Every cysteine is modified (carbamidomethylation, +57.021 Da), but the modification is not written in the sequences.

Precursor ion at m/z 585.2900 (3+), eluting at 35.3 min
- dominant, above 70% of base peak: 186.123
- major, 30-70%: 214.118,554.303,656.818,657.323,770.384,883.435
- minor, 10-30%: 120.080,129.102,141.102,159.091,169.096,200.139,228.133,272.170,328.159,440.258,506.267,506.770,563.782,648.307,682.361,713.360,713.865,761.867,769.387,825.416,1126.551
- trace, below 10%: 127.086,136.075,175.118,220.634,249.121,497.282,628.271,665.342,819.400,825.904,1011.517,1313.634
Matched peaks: int(PA-CO) at 141.102, imm W at 159.091, int(PA) at 169.096, y1 at 175.118, a2 at 186.123, int(NL-CO) at 200.139, b2 at 214.118, y4^2 at 220.634, int(NL) at 228.133, y2 at 272.170, b3 at 328.159, y4 at 440.258, y5 at 497.282, y10^2 at 506.267, y10^2 13C at 506.770, y6 at 554.303, y11^2 at 563.782, b12-H2O^2 at 648.307, y12^2 at 656.818, b12^2 at 657.323, y7-NH3 at 665.342, y7 at 682.361, y13^2 at 713.360, y13^2 13C at 713.865, y14-NH3^2 at 761.867, y8 at 769.387, y14^2 at 770.384, y9 at 883.435, y10 at 1011.517, y11 at 1126.551, b12 at 1313.634
Peptide candidates:
* NVNLWDKNSQGGPAPR isolated at M+1: medium, 75%
* NVN[Deamidated]LWDKNSQGGPAPR: very low, 5%
* other: very low, 20%
Protein match: Trinucleotide repeat-containing gene 6B protein (TNRC6B, Q9UPQ9)
Residues: 906-921
Taxon: Homo sapiens
Precursor neutral mass: 1752.848 Da (M+1 peak)

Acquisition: Organism: Homo sapiens. The digest was prepared with trypsin. The peptide ions were fragmented by HCD.